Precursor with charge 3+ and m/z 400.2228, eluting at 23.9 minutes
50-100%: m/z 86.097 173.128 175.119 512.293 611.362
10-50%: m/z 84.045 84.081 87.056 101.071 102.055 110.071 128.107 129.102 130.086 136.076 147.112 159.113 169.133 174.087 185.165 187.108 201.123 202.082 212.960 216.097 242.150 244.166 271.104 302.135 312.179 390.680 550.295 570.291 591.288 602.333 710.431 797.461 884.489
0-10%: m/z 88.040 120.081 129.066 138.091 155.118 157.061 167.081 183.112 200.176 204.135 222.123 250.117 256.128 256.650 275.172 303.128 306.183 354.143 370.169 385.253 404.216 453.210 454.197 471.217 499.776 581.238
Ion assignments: y_1 = 175.119, y_2 = 312.179, y_4 = 512.293, y_4++ = 256.650, y_5 = 611.362, y_5++ = 306.183, y_6 = 710.431, y_7 = 797.461, y_8 = 884.489, y_9++ = 499.776, y_10++ = 550.295, b_2 = 201.123, b_2-H2O = 183.112, b_5-H2O = 471.217, b_6-H2O = 570.291, a_2 = 173.128, internal-SV-CO = 159.113, internal-NS-CO = 174.087, internal-SV = 187.108, internal-NS = 202.082, internal-TN = 216.097, internal-TNS = 303.128, imm. L/I = 86.097, imm. N = 87.056, imm. H = 110.071
Leading candidate: VTNSSVVISHR (firm, 99%)
Elemental formula: C50H87N17O17; Monoisotopic mass: 1197.6466 Da; Precursor error: -0.0 ppm; Explained intensity: 58%; Cleavages seen: 9 of 10; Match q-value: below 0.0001; Protein: F-box only protein 6 (FBXO6, Q3SX24); Residues: 243-253; Species: Bos taurus; Measured neutral mass: 1197.647 Da; Stretches of unproven order: I8-S9

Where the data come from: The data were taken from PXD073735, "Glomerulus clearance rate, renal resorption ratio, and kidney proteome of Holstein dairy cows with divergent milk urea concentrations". The sample is from Bos taurus. Protein digestion was performed with trypsin. Spectra were acquired on Q Exactive HF.